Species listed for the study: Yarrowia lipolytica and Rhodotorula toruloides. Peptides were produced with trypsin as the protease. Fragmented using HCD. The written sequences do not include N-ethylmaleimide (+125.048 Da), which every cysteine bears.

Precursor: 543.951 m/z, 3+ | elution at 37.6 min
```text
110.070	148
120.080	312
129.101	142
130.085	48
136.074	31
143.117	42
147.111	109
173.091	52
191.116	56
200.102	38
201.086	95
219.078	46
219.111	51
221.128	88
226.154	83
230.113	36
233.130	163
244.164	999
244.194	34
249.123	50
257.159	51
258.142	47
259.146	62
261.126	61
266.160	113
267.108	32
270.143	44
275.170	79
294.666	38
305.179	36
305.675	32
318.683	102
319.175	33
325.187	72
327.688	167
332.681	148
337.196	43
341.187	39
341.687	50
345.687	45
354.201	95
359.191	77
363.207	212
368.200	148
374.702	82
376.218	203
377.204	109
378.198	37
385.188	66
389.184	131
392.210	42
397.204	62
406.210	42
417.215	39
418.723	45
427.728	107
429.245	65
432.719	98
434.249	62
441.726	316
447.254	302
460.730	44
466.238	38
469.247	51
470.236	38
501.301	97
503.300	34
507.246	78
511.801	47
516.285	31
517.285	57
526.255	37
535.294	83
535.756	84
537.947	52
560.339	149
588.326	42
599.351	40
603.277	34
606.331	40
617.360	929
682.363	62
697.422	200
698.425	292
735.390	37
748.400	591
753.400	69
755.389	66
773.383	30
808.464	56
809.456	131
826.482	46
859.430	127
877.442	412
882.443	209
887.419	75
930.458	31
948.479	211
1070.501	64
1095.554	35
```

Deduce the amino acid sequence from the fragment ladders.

Precursor m/z = 543.951, charge = 3+, neutral mass = 1628.831 Da.

Reading the y ions from the C-terminus, with water plus a proton (19.018) as the start:
y1 147.111: +128.093 = K
y2 275.170: +128.059 = Q
y3 376.218: +101.048 = T
y4 447.254: +71.036 = A
y5 560.339: +113.085 = L/I
y6 617.360: +57.021 = G
y7 748.400: +131.040 = M
y8 877.442: +129.042 = E
y9 948.479: +71.037 = A
y10 1095.554: +147.075 = F
Between the last y ion and the whole peptide (MH+): 534.28 = a stretch of undetermined residues

The b ions, taken from the N-terminus, build up from a proton (1.007):
b2 266.160: +265.153 = tentatively H + K, order unknown
b4 434.249: +168.089 = tentatively A + P, order unknown
b5 535.294: +101.045 = T
b6 682.363: +147.069 = F
b7 753.400: +71.037 = A
b8 882.443: +129.043 = E
b10 1070.501: +188.058 = tentatively G + M, order unknown

Putting the steps together: [gap 265.153][gap 168.089]TFAEMGLATQK. This is not a full sequence. Each L may be isoleucine.

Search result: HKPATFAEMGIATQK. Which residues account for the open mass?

265.153: HK, 265.154 by calculation
168.089: PA, 168.090 by calculation
Peptide mass: 1628.834 Da (calculated).

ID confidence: high
Assignments: y(6) at 617.360; y(7) at 748.400; y(8) at 877.442; b(8) 2+ at 441.726; imm(F) at 120.080; y(4) at 447.254; y(9) at 948.479; b(8) at 882.443; y(3) at 376.218; y(5) at 560.339; imm(H) at 110.070; b(6)-H2O 2+ at 332.681; b(7)-H2O 2+ at 368.200; y(1)-H2O at 129.101; y(8)-H2O at 859.430; b(2) at 266.160; y(1) at 147.111; b(7) 2+ at 377.204; b(8)-H2O 2+ at 432.719; internal-AE at 201.086; internal-TF-CO at 221.128; b(10) 2+ at 535.756; b(5) at 535.294; internal-KP at 226.154; y(7) 2+ at 374.702; y(2) at 275.170; b(9) 2+ at 507.246; y(3)-NH3 at 359.191; b(7) at 753.400; y(4)-H2O at 429.245; b(10) at 1070.501; b(5)-H2O 2+ at 259.146; b(4) at 434.249; b(6) at 682.363; b(5)-H2O at 517.285; internal-FA-CO at 191.116; internal-AT at 173.091; precursor-H2O 3+ at 537.947; y(2)-H2O at 257.159; internal-FA at 219.111; internal-TF at 249.123; b(6) 2+ at 341.687; y(1)-NH3 at 130.085; y(2)-NH3 at 258.142; internal-PAT at 270.143; y(6)-H2O at 599.351; internal-PATF at 417.215; b(7)-H2O at 735.390; internal-TQ at 230.113; y(10) at 1095.554